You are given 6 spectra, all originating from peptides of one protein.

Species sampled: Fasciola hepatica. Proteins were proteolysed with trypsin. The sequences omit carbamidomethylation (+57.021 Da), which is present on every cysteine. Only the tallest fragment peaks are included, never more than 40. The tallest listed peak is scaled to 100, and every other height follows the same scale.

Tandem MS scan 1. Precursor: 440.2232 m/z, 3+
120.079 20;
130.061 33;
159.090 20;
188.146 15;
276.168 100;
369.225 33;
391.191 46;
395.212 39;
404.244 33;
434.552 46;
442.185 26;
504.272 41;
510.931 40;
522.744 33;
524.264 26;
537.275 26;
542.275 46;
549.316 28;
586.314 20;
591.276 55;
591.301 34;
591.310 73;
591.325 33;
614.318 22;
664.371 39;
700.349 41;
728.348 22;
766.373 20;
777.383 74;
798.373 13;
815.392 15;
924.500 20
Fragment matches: 276.17 [y2 +TR], 391.19 [y3 +D], 504.27 [y4 +L], 591.31 [y5 +S], 777.38 [y6 +W], 395.21 [b3 +KEH], 542.28 [b4 +F], 728.35 [b5 +W], 815.39 [b6 +S], 522.74 [y8-NH3²⁺], 524.26 [b4-H2O], 434.55 [precursor-NH3³⁺], 120.08 [imm. F], 159.09 [imm. W]
Candidate: KEHFWSLDTR
Match confidence: firm, 99%

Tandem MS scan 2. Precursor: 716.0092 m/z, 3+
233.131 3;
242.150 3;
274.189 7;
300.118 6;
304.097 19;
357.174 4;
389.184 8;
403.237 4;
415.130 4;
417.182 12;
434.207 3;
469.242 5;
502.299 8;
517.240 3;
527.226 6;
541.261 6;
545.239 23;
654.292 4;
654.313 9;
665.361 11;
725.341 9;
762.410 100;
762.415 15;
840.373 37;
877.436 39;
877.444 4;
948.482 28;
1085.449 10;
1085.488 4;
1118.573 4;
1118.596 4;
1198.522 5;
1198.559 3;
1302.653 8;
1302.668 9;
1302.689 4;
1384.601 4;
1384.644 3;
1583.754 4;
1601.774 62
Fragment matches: 274.19 [y2 +VR], 403.24 [y3 +E], 502.30 [y4 +V], 665.36 [y5 +Y], 762.42 [y6 +P], 877.44 [y7 +D], 948.48 [y8 +A], 1118.57 [y10 +GL], 1302.67 [y12 +PS], 1601.77 [y15 +PSD], 304.10 [b3 +GMD], 417.18 [b4 +L], 545.24 [b5 +Q], 1085.45 [b11], 1198.56 [b12 +L], 1384.60 [b14 +AD], 1583.75 [y15-H2O], 527.23 [b5-H2O], 389.18 [a4], 517.24 [a5], 242.15 [internal-LQ], 300.12 [internal-PSD], 357.17 [internal-DLQ], 541.26 [internal-PSGLAD]
Candidate: GMDLQPSDPSGLADPYVEVR
Match confidence: firm, 99%

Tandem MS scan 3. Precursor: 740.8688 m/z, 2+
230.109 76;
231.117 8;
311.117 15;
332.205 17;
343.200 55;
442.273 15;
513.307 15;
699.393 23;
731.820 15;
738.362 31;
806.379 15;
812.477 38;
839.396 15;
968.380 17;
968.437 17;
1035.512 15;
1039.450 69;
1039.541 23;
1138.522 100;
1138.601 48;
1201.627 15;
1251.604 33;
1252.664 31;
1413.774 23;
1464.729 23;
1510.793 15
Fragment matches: 839.40 [y7], 968.44 [y8 +E], 1039.45 [y9 +A], 1138.52 [y10 +V], 1251.60 [y11 +I], 343.20 [b3 +TQI], 442.27 [b4 +V], 513.31 [b5 +A], 1035.51 [b9]
Candidate: TQIVAETYENQGK
Match confidence: firm, 99%

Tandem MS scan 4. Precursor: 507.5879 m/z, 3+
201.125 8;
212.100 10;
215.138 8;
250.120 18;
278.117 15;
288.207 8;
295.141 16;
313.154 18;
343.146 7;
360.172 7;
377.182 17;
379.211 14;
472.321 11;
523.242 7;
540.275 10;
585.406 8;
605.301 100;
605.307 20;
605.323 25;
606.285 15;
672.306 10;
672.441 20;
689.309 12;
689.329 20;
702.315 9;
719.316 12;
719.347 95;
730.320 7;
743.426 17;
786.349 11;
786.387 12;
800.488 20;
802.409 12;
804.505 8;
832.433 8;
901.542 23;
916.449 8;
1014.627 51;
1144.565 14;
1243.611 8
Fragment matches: 379.21 [y3 +FGR], 605.30 [y5 +PE], 719.35 [y6 +N], 360.17 [y6²⁺], 832.43 [y7 +L], 1144.57 [y10 +PNT], 278.12 [b2 +NY], 377.18 [b3 +V], 689.33 [b6 +PNT], 802.41 [b7 +L], 916.45 [b8 +N], 702.32 [y6-NH3], 672.31 [b6-NH3], 250.12 [a2], 215.14 [internal-TL], 540.28 [internal-PNTLN]
Candidate: NYVPNTLNPEFGR
Match confidence: firm, 99%

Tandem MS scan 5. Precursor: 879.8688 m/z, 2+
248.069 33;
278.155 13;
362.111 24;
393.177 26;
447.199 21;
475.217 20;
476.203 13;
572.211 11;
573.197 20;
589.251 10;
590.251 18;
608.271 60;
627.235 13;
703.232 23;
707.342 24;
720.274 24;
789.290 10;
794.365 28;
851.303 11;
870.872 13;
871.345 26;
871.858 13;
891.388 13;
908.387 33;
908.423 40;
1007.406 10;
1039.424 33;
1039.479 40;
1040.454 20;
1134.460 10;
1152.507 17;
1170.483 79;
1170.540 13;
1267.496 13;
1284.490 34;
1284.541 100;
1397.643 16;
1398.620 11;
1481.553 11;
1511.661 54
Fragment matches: 278.16 [y2 +MK], 393.18 [y3 +D], 608.27 [y5 +SQ], 707.34 [y6 +V], 794.37 [y7 +S], 908.42 [y8 +N], 1170.48 [y10 +MM], 1284.54 [y11 +N], 1397.64 [y12 +L], 1511.66 [y13 +N], 248.07 [b2 +SC], 362.11 [b3 +N], 589.25 [b5 +LN], 720.27 [b6 +M], 1481.55 [b13], 590.25 [y5-H2O], 891.39 [y8-NH3], 1152.51 [y10-H2O], 1267.50 [y11-NH3], 572.21 [b5-NH3], 1134.46 [b10-NH3], 870.87 [precursor-H2O²⁺], 871.35 [precursor-NH3²⁺]
Candidate: SCNLNMMNSVSQDMK
Match confidence: firm, 99%

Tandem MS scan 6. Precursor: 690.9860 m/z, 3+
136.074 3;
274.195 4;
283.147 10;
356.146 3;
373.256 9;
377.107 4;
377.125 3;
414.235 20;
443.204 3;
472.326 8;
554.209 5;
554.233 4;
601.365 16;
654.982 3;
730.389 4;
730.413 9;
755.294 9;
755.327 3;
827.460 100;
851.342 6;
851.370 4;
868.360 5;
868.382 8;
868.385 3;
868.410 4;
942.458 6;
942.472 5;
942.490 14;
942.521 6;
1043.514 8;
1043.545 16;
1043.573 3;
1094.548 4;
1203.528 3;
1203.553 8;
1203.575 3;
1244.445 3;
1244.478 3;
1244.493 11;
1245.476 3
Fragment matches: 373.26 [y3 +VVR], 472.33 [y4 +V], 601.37 [y5 +E], 730.41 [y6 +E], 827.46 [y7 +P], 414.24 [y7²⁺], 942.49 [y8 +D], 1043.55 [y9 +T], 1203.58 [y10 +C], 554.23 [b4], 755.29 [b6 +SN], 868.39 [b7 +L], 1244.49 [b10 +CTD], 851.37 [b7-NH3], 283.15 [a2], 356.15 [internal-PEE], 136.07 [imm. Y]
Candidate: YFDQSNLCTDPEEVVVR
Match confidence: firm, 99%

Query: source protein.
Myoferlin (D915_000973, A0A4E0RXP6).